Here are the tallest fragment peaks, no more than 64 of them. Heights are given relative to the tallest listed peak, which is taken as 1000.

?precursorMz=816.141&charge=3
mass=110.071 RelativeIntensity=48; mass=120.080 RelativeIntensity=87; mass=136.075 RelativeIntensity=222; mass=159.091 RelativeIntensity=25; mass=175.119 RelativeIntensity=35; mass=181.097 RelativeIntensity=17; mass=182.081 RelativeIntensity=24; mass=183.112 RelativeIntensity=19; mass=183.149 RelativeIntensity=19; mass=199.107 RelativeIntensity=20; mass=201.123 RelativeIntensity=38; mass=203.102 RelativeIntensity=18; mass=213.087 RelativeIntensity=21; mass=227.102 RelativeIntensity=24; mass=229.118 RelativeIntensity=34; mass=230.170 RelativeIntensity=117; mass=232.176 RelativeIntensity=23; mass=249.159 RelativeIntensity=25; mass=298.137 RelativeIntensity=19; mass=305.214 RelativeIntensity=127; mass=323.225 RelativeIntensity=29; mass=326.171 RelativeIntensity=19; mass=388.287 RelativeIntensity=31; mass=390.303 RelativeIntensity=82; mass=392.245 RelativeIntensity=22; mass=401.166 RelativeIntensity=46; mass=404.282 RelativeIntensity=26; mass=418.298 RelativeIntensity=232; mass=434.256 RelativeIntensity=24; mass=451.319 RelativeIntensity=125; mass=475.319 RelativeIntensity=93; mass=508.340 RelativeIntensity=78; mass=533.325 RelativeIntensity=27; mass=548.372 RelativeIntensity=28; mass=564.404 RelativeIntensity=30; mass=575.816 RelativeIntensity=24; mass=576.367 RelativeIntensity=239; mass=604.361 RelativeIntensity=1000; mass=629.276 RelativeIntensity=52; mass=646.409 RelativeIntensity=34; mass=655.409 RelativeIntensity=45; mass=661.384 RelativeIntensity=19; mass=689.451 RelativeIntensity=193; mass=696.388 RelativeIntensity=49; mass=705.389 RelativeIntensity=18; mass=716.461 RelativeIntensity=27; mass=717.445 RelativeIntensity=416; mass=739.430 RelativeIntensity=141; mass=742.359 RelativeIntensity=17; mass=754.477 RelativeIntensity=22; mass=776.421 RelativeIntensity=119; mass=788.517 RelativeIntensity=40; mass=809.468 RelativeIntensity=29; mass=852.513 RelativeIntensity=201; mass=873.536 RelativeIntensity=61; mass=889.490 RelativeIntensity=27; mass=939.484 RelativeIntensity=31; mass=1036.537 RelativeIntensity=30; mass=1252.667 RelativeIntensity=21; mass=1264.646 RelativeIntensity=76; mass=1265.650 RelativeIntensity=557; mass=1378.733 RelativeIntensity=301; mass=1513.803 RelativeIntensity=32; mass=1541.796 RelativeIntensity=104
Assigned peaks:
* 451.319 = y1
* 508.340 = y2
* 655.409 = y3
* 754.477 = y4
* 576.367 = b3
* 739.430 = b4
* 852.513 = b5
* 1252.667 = b9
* 548.372 = a3
* 401.166 = int PTSD
* 629.276 = int PTSDID
* 120.080 = imm(F)
* 136.075 = imm(Y)
* 305.214 = intact tag
Call: [+304.2071]-TGLYLPTSDIDLVVFGK[+304.2071] (near certain)
Elemental formula: C102[13C]14H186N20[15N]4O32 | Calculated mass: 2445.4016 Da | Matched intensity: 25% | Bonds covered: 8 of 16

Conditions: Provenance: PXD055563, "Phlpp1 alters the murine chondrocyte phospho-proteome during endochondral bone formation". Sampled organism(s): Mus musculus. The sample: material: chondrocytes; extract: total protein (unenriched); fraction: 02. The digesting enzyme was trypsin. These spectra were measured on Orbitrap Fusion Lumos.